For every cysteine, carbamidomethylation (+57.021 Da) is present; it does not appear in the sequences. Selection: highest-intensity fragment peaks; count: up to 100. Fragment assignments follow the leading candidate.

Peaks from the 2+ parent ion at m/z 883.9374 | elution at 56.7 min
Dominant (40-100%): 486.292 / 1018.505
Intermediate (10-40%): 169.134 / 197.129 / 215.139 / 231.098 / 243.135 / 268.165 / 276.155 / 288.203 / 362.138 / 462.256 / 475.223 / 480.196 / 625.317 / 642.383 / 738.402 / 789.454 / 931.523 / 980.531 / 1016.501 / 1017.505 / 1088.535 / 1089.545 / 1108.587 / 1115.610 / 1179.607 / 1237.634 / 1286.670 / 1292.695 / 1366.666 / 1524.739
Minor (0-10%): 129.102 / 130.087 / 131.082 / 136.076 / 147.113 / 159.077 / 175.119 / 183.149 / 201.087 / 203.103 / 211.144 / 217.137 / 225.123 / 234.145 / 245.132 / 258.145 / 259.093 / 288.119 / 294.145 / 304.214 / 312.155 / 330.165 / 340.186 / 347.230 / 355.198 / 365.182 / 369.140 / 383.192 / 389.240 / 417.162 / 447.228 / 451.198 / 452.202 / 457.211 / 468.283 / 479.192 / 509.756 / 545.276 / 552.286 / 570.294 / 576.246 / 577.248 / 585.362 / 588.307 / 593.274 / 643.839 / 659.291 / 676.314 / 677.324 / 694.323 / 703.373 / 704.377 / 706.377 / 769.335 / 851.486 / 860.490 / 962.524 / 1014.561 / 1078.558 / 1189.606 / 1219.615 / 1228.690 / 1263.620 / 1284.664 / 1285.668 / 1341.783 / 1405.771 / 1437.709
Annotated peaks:
147.113  y1
234.145  y2
347.230  y3
462.256  y4
625.317  y5
738.402  y6
851.486  y7
980.531  y8
1108.587  y9
1237.634  y10
1366.666  y11
1437.709  y12
1524.739  y13
243.135  b2
330.165  b3
659.291  b6
129.102  y1-H2O
130.087  y1-NH3
962.524  y8-H2O
1219.615  y10-H2O
225.123  b2-H2O
312.155  b3-H2O
383.192  b4-H2O
769.335  b7-H2O
215.139  a2
288.119  int. SAE
417.162  int. SAEE
136.076  Imm-Y
Matches: {"ELSAEEQEILYDLSK": "confident"}
Modifications: none
Calculated mass: 1765.8622 Da
Organism: Synechocystis sp.
Observed mass: 1765.860 Da

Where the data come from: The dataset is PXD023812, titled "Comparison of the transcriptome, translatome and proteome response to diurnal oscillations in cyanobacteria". The sample was prepared from Synechocystis sp. PCC 6803 substr. GT-I. The study asks why oscillating transcription under day-night cycles does not translate into oscillating protein levels in cyanobacteria. Synechocystis sp. PCC 6803 was grown in a turbidostat photobioreactor under an artificial sinusoidal day-night light regime and sampled at five diurnal time points in duplicate. The runs are the shotgun proteomics layer of a transcriptome, translatome and proteome comparison. Experimental condition: strain: PCC 6803 substrain GT-I; material: cells; medium: BG-11; setting: turbidostat photobioreactor, artificial day-night light regime, 7% CO2. Digestion protease: trypsin. Mass spectrometer: Q Exactive HF. Fragmentation method: HCD.